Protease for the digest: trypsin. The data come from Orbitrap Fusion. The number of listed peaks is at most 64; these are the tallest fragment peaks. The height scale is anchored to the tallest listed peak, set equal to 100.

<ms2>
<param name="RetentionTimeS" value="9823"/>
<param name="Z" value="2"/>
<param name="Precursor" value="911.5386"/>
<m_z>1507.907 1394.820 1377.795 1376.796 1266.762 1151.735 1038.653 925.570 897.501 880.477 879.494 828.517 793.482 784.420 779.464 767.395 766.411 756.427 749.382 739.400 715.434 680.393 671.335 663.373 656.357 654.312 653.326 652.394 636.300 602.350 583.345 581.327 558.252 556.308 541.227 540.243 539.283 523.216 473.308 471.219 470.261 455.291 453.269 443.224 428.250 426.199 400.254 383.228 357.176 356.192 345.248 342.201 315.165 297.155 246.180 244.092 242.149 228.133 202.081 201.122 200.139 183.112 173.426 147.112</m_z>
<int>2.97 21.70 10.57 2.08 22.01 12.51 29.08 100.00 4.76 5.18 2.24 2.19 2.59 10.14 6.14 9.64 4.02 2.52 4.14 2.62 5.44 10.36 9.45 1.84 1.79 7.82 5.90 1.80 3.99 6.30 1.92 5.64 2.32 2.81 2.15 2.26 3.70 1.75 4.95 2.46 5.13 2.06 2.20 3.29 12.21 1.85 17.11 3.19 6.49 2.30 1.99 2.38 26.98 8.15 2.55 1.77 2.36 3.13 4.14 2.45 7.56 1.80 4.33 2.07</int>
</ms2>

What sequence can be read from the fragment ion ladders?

The precursor at m/z 911.5386, charge 2+, has a neutral mass of 1821.063 Da.

y ladder, read from the C-terminal end, beginning with water plus a proton (19.018):
y1 147.112: +128.094 = K
y2 246.180: +99.068 = V
y3 345.248: +99.068 = V
y4 473.308: +128.060 = Q
y5 602.350: +129.042 = E
y6 715.434: +113.084 = L/I
y7 828.517: +113.083 = L/I
y8 925.570: +97.053 = P
y9 1038.653: +113.083 = L/I
y10 1151.735: +113.082 = L/I
y11 1266.762: +115.027 = D
y12 1394.820: +128.058 = Q
y13 1507.907: +113.087 = L/I
Mass difference, last y ion to MH+: 314.16 = a gap that fits K + W (order open)

The b series goes from the N-terminus, and its starting value is a proton (1.007):
b2 201.122: +200.115 = a gap that fits L/I + S, or T + V (order open)
b3 315.165: +114.043 = N
b4 428.250: +113.085 = L/I
b5 556.308: +128.058 = Q
b6 671.335: +115.027 = D
b7 784.420: +113.085 = L/I
b8 897.501: +113.081 = L/I

Partial sequence: (200.115 Da)NLQDLLPLLEQVVK. I and L are not distinguished.

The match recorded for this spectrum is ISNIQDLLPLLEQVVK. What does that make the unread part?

200.115: IS, 200.116 by calculation
Calculated mass 1821.061 Da; observed 1821.063 Da.

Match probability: 99%
What each peak is: 147.112 = y1, 183.112 = b2-H2O, 200.139 = int NI-CO, 201.122 = b2, 202.081 = int SN, 228.133 = int NI, 242.149 = int IQ, 244.092 = int QD, 246.180 = y2, 297.155 = b3-H2O, 315.165 = b3, 342.201 = int DLL, 345.248 = y3, 356.192 = int NIQ, 357.176 = int IQD, 400.254 = a4, 428.250 = b4, 443.224 = int SNIQ, 453.269 = int PLLE, 470.261 = int IQDL, 471.219 = int NIQD, 473.308 = y4, 539.283 = b5-NH3, 556.308 = b5, 581.327 = int PLLEQ, 602.350 = y5, 653.326 = b6-H2O, 654.312 = b6-NH3, 671.335 = b6, 680.393 = int PLLEQV, 715.434 = y6, 756.427 = a7, 766.411 = b7-H2O, 767.395 = b7-NH3, 784.420 = b7, 828.517 = y7, 879.494 = b8-H2O, 880.477 = b8-NH3, 897.501 = b8, 925.570 = y8, 1038.653 = y9, 1151.735 = y10, 1266.762 = y11, 1377.795 = y12-NH3, 1394.820 = y12, 1507.907 = y13